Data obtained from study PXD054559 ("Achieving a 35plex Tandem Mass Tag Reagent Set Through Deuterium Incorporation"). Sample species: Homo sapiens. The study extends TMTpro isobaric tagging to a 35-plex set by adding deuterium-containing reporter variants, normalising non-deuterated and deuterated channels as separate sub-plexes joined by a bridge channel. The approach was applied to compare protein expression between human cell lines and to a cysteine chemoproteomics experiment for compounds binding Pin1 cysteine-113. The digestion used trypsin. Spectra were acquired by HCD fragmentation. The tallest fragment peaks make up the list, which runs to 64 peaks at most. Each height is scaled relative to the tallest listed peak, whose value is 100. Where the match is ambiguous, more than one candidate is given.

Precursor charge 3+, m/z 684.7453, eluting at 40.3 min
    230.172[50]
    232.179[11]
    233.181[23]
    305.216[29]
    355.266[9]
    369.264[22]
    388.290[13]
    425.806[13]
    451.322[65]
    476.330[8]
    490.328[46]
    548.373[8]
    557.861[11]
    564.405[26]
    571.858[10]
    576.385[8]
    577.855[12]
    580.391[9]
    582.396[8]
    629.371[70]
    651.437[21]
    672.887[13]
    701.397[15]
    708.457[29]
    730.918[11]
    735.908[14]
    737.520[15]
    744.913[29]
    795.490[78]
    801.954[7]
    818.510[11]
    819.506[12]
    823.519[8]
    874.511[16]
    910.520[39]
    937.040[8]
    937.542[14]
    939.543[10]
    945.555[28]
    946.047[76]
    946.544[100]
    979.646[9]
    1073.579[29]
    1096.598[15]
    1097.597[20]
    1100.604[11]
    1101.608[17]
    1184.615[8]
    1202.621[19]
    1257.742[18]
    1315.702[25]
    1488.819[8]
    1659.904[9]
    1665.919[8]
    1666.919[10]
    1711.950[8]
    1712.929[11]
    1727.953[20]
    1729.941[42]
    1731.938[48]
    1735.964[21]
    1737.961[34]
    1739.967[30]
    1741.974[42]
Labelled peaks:
| m/z | ion |
|---|---|
| 451.322 | y1 |
| 564.405 | y2 |
| 651.437 | y3 |
| 708.457 | y4 |
| 795.490 | y5 |
| 910.520 | y6 |
| 1073.579 | y7 |
| 1202.621 | y8 |
| 1315.702 | y9 |
| 737.520 | b1 |
| 369.264 | b1(2+) |
| 425.806 | b2(2+) |
| 979.646 | b3 |
| 490.328 | b3(2+) |
| 571.858 | b4(2+) |
| 1257.742 | b5 |
| 629.371 | b5(2+) |
| 672.887 | b6(2+) |
| 701.397 | b7(2+) |
| 1488.819 | b8 |
| 744.913 | b8(2+) |
| 1184.615 | y8-H2O |
| 735.908 | b8-H2O(2+) |
| 305.216 | intact tag |
Putative peptide: (+304.21)-K(+304.21)LEYDSGSLK(+304.21)
Probability: 0.99
Modified residues: a TMTpro tag on the N-terminus, a TMTpro tag on K1 and a TMTpro tag on K10
Calculated monoisotopic mass: 2051.2084 Da
Error: +2.7 ppm
Bond coverage: 9 of 9
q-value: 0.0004
Source protein: Neuron navigator 1 (NAV1, Q8NEY1)
Location: 483-492
Neutral mass: 2051.214 Da
Order not fixed by the main ion series: none